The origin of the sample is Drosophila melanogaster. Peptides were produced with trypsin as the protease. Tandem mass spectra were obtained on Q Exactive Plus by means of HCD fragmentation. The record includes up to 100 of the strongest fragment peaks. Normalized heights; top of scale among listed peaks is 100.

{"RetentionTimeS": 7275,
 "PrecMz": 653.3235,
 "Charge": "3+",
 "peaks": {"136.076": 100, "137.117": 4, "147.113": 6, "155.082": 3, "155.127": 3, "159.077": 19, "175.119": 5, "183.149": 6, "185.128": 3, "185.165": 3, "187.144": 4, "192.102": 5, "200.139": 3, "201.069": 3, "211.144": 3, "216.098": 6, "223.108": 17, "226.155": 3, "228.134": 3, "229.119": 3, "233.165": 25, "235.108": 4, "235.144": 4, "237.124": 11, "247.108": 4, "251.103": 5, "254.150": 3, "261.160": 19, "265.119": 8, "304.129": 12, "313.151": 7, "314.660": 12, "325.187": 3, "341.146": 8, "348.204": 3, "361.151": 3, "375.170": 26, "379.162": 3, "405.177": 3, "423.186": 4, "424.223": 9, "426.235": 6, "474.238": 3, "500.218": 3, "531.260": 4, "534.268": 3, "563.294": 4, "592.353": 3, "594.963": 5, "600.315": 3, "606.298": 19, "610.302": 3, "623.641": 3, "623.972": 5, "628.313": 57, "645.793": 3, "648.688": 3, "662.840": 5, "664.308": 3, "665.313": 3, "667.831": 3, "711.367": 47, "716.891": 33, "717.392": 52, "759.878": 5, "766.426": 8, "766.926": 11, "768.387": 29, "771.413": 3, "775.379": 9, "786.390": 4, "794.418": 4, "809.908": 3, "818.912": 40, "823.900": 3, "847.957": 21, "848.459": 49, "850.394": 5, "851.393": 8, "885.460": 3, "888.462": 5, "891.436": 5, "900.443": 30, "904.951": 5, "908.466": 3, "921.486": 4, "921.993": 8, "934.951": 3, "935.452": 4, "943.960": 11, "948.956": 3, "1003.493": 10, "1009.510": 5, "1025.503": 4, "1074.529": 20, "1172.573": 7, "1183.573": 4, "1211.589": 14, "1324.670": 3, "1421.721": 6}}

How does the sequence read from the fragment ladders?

The neutral mass calculated from the precursor m/z 653.3235 and charge 3+ is 1956.949 Da.

y series, reading in from the C-terminus, initial value water plus a proton (19.018):
y1 147.113: +128.095 = K
y2 375.170: +228.057 = C(+125.05)
y3 474.238: +99.068 = V
y4 531.260: +57.022 = G
y5 628.313: +97.053 = P
y6 775.379: +147.066 = F
y7 888.462: +113.083 = L/I
y8 1003.493: +115.031 = D
y9 1074.529: +71.036 = A
y10 1211.589: +137.060 = H
y11 1324.670: +113.081 = L/I
y12 1421.721: +97.051 = P
Last y -> MH+ (whole peptide): 536.23 = a gap, not read here

The b ladder begins at 1.007 (a proton) and is read from the N-terminus:
b2 159.077: +158.070 = possibly A + S, or G + T (order not shown)
b4 423.186: +264.109 = possibly T + Y (order not shown)
b(n) 1183.573: +760.387 = a gap, not read here

The complement of y 1421.721 lies 114.06 from b 423.186: N

These singly charged ions give only part of the sequence: {158.070}{264.109}NPLHADLFPGVC[+125.0477]K. L is written for L/I.

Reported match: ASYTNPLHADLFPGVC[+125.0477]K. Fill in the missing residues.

AS accounts for the 158.070 gap (calc. 158.069).
YT accounts for the 264.109 gap (calc. 264.111).
The peptide's calculated mass is 1956.940 Da.

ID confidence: 99%
Ion assignments: 136.076 (imm. Y) | 147.113 (y1+) | 155.082 (internal-PG) | 159.077 (b2+) | 183.149 (internal-PL-CO) | 211.144 (internal-PL) | 216.098 (internal-TN) | 223.108 (internal-SY-CO) | 229.119 (internal-DL) | 233.165 (internal-LF-CO) | 237.124 (internal-YT-CO) | 247.108 (internal-YT-H2O) | 251.103 (internal-SY) | 254.150 (internal-PGV) | 261.160 (internal-LF) | 265.119 (internal-YT) | 304.129 (b3-H2O+) | 313.151 (internal-TNP) | 314.660 (y5++) | 325.187 (internal-NPL) | 348.204 (internal-PLH) | 361.151 (internal-YTN-H2O) | 375.170 (y2+) | 379.162 (internal-YTN) | 405.177 (b4-H2O+) | 423.186 (b4+) | 426.235 (internal-TNPL) | 474.238 (y3+) | 531.260 (y4+) | 534.268 (internal-PLHAD) | 606.298 (y10++) | 628.313 (y5+) | 662.840 (y11++) | 711.367 (y12++) | 759.878 (y13-NH3++) | 768.387 (y13++) | 775.379 (y6+) | 809.908 (y14-H2O++) | 818.912 (y14++) | 888.462 (y7+) | 891.436 (y15-H2O++) | 900.443 (y15++) | 934.951 (y16-H2O++) | 935.452 (y16-NH3++) | 943.960 (y16++) | 1003.493 (y8+) | 1074.529 (y9+) | 1183.573 (b11+) | 1211.589 (y10+) | 1324.670 (y11+) | 1421.721 (y12+)